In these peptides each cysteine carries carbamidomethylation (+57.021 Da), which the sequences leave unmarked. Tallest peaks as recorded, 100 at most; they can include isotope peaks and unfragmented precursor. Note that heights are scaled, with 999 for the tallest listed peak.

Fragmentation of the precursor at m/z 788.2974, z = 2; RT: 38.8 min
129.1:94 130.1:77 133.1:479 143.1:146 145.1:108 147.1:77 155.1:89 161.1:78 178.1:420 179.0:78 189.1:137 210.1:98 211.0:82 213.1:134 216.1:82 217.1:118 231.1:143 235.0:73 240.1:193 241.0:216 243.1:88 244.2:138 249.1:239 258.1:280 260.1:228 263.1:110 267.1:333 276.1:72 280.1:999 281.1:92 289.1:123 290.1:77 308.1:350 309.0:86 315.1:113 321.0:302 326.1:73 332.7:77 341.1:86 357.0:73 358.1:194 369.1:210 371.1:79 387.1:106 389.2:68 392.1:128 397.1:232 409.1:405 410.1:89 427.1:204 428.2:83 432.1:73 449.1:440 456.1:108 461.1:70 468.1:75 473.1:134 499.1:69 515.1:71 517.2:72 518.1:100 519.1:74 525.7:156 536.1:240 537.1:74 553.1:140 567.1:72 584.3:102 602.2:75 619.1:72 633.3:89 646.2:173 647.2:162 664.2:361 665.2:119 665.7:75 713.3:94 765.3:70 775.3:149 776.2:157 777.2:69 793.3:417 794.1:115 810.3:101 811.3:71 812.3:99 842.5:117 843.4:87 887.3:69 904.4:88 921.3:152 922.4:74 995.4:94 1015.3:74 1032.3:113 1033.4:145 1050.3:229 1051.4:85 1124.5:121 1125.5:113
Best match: CCQSQEQEVCFT
Reliability: very strong
Could also be: none
Mods: only the fixed ones
Elemental formula: C61H94N18O25S3
Calculated mass: 1574.5800 Da
Error: +0.2 ppm
Matched intensity: 36%
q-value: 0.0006
Cleavage: one end was not made by the enzyme
Fragment assignments:
133.1: a1
249.1: y2-H2O
267.1: y2
321.0: b2
409.1: y3-H2O
410.1: y3-H2O iso1
427.1: y3
432.1: b3-NH3
449.1: b3
518.1: b4-H2O
536.1: b4
537.1: b4 iso1
646.2: b5-H2O
664.2: b5
665.2: b5 iso1
775.3: b6-H2O
776.2: b6-NH3
777.2: b6-NH3 iso1
793.3: b6
794.1: b6 iso1
921.3: b7
922.4: b7 iso1
1032.3: b8-H2O
1033.4: b8-NH3
1050.3: b8
1051.4: b8 iso1

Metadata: The protease used was trypsin. Which fragmentation method? HCD. Fragment masses are of low resolution, good to about 0.5 m/z.